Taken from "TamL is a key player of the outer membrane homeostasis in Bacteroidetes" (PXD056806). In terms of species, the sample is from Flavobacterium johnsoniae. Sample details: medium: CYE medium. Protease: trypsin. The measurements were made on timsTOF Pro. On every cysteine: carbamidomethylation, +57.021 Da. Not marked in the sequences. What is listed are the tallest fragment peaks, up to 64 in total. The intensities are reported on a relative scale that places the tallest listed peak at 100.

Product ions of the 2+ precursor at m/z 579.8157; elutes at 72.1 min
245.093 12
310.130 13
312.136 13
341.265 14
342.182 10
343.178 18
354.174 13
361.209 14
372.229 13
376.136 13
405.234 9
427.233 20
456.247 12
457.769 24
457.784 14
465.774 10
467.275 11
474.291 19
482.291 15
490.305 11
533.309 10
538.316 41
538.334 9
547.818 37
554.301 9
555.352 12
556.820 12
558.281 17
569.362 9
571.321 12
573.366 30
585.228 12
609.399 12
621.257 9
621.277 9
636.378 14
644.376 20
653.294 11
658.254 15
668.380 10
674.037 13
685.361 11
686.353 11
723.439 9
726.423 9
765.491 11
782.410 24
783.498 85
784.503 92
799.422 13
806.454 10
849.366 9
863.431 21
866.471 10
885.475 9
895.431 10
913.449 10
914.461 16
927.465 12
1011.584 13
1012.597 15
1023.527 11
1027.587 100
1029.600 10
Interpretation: MPM[+15.9949]PIVLDVK
Confidence: about even, 55%
Other contenders: M[+15.9949]PMPIVLDVK [about even, 45%]
Too few site-determining ions to place the modification firmly.
Fragment matches for the leading candidate: 312.14 b3-CH4SO+, 361.21 y3+, 376.14 b3+, 465.77 y8++, 474.29 y4+, 547.82 precursor-CH4SO++, 554.30 int. PM[+15.9949]PIV, 555.35 y5-H2O+, 573.37 y5+, 765.49 y7-H2O+, 783.50 y7+, 895.43 b8-H2O+, 913.45 b8+, 1027.59 y9+